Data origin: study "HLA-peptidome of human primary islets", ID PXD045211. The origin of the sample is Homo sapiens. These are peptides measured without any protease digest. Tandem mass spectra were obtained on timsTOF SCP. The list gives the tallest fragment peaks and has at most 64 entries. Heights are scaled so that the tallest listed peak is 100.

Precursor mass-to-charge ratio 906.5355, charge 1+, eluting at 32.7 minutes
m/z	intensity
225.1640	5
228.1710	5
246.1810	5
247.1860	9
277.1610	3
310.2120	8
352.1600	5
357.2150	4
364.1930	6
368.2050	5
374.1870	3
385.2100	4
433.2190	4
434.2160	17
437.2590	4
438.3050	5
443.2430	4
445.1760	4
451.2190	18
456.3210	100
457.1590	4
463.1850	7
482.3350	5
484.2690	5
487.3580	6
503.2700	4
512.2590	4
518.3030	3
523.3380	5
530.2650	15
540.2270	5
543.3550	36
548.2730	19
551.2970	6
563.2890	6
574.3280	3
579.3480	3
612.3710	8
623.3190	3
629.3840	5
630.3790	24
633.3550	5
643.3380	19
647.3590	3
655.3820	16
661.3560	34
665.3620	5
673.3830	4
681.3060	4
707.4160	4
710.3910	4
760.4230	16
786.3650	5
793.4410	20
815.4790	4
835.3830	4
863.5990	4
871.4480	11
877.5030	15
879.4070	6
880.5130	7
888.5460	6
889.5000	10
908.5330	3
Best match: LYSSPIVK
Est. probability: 0.99
Modifications: none
Formula: C43H71N9O12
Theoretical neutral mass: 905.5222 Da
Cleavages seen: 7 of 7
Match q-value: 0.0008
Species: Homo sapiens
Observed mass: 905.528 Da
Order taken from the database: none
Annotation: 228.1710 y2-H2O, 246.1810 y2, 277.1610 b2, 310.2120 int PIV, 364.1930 b3, 385.2100 int SSPI, 433.2190 b4-H2O, 438.3050 y4-H2O, 451.2190 b4, 456.3210 y4, 530.2650 b5-H2O, 543.3550 y5, 548.2730 b5, 612.3710 y6-H2O, 630.3790 y6, 633.3550 a6, 643.3380 b6-H2O, 661.3560 b6, 760.4230 b7, 793.4410 y7, 888.5460 p-H2O, 889.5000 p-NH3